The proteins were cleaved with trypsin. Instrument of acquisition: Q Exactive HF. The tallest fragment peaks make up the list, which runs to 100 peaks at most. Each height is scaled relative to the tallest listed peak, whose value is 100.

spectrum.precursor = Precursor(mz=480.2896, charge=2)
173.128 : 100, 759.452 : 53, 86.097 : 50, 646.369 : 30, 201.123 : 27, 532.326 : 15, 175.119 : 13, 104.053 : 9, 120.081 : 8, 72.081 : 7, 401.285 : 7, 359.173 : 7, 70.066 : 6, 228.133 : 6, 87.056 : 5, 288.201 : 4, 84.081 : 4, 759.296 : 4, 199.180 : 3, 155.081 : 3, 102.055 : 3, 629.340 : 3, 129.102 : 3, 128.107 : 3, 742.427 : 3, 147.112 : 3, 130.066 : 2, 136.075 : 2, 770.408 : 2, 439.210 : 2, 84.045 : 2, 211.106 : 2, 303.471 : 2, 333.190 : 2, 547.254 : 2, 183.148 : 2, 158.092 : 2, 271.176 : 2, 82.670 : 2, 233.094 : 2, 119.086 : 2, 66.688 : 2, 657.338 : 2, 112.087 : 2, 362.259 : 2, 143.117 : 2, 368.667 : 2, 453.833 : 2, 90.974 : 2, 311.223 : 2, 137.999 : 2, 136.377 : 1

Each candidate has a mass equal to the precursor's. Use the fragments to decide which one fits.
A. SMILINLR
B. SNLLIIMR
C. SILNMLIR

Answer: C, SILNMLIR.

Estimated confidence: confident
Ions assigned:
Imm-L/I	86.10
Imm-N	87.06
Imm-M	104.05
Imm-R-NH3	112.09
y1-NH3	158.09
a2	173.13
y1	175.12
b2	201.12
internal LN	228.13
y2-NH3	271.18
y2	288.20
internal LNM	359.17
y3	401.29
y4	532.33
y5-NH3	629.34
y5	646.37
y6-NH3	742.43
y6	759.45